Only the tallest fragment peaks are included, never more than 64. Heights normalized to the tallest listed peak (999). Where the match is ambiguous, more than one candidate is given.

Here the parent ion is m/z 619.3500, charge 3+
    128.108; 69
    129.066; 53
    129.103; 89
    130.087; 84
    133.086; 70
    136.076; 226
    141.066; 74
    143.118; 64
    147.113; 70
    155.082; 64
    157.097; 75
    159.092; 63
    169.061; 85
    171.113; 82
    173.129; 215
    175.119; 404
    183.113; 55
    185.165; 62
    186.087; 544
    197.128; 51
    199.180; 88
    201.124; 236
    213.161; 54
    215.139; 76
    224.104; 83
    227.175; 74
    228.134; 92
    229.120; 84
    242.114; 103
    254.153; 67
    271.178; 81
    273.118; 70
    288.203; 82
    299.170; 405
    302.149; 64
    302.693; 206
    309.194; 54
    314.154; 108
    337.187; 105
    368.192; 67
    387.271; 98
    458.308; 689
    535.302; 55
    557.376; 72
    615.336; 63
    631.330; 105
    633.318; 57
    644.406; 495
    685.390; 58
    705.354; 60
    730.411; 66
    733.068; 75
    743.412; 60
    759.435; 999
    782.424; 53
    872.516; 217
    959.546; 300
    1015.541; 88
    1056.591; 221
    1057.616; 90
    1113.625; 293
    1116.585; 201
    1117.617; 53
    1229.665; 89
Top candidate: ANLMSLLGPSIDSVAVLR - 99%
Formula: C81H142N22O25S
Calculated monoisotopic mass: 1855.0237 Da
Mass error: +2.4 ppm
Cleavages seen: 13 of 17
Organism: Homo sapiens
Measured neutral mass: 1855.028 Da
Stretches of unproven order: A1-N2, M4-L7
Assignments: 759.435: y7, 458.308: y4, 186.087: b2, 644.406: y6, 299.170: b3, 175.119: y1, 959.546: y9, 1113.625: y11, 201.124: int(SL), 1056.591: y10, 872.516: y8, 173.129: int(SL-CO), 242.114: int(GPS), 387.271: y3, 228.134: int(NL), 199.180: int(LL-CO), 169.061: b2-NH3, 229.120: int(ID), 224.104: int(GPS-H2O), 171.113: int(LG), 288.203: y2, 271.178: a3, 227.175: int(LL), 557.376: y5, 155.082: int(GP), 143.118: int(LG-CO), 185.165: int(VL-CO), 743.412: b7, 183.113: int(SL-H2O), 213.161: int(VL), 782.424: b8-H2O

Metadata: This sample is of Homo sapiens origin. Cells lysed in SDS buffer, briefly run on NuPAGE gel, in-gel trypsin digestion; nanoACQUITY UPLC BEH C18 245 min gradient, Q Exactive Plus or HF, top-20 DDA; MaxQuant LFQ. Experimental condition: strain: OVISE; material: cultured cells; genotype: ARID1A mutant with tet-inducible wild-type ARID1A; treatment: vehicle (DMSO); time: 96 h; medium: RPMI 1640 with 10% fetal calf serum. Dissociation method: HCD.